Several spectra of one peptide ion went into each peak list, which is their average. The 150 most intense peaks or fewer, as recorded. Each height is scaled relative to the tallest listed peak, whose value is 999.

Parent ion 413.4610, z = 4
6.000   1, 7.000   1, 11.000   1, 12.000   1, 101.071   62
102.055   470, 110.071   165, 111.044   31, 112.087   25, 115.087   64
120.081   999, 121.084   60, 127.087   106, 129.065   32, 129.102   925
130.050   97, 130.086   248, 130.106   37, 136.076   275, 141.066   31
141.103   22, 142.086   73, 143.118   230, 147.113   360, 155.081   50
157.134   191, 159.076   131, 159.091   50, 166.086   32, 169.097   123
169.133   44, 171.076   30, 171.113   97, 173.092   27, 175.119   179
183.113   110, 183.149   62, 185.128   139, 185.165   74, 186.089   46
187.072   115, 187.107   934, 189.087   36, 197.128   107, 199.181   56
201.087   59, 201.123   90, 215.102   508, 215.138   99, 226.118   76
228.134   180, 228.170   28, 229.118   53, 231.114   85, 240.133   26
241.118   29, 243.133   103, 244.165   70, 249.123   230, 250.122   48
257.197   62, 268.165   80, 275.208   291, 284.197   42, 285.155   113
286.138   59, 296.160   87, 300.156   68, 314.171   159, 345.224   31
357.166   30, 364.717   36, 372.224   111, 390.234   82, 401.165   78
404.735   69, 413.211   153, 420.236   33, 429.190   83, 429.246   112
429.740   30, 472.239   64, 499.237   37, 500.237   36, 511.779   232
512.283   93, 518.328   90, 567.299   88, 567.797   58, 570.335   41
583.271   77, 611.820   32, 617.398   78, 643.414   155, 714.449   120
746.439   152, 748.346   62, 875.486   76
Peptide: DVVDAEFEEVKDKK
How sure: 0.99
Mods: none
Calculated monoisotopic mass: 1649.8148 Da
Share of listed intensity explained: 58%
Source protein: Chaperone protein DnaK (dnaK, P0A6Y8)
Position in protein: 625-638
Order not shown by the fragments: D1-V2, A5-E6
Annotated peaks: y1 147.113, y2 275.208, y3 390.234, y4 518.328, y5 617.398, y6 746.439, y7 875.486, y8^2 511.779, y10^2 611.820, b2 215.102, b3 314.171, y1-H2O 129.102, y1-NH3 130.086, y2-H2O 257.197, y3-H2O 372.224, y6-H2O^2 364.717, y9-H2O^2 567.299, b3-H2O 296.160, a2 187.107, internal-DA-CO 159.076, internal-AE-CO 173.092, internal-DA 187.072, internal-AE 201.087, internal-EV-CO 201.123, internal-VK 228.170, internal-EV 229.118, internal-VDA 286.138, internal-EVKD 472.239, immonium E 102.055, immonium F 120.081, immonium F 13C 121.084, y1-H2O 13C 130.106, y8^2 13C 512.283, y9-H2O^2 13C 567.797

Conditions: Source species: Escherichia coli. Fragmentation | HCD.